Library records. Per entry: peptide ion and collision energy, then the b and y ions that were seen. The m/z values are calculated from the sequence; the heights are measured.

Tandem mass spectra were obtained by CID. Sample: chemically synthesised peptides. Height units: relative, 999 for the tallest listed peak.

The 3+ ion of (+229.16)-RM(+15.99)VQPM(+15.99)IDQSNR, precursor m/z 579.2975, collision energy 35
• 488.7295 — 285 = y8(2+)
• 504.2525 — 856 = y4
• 552.7587 — 999 = y9(2+)
• 616.8201 — 571 = b8(2+)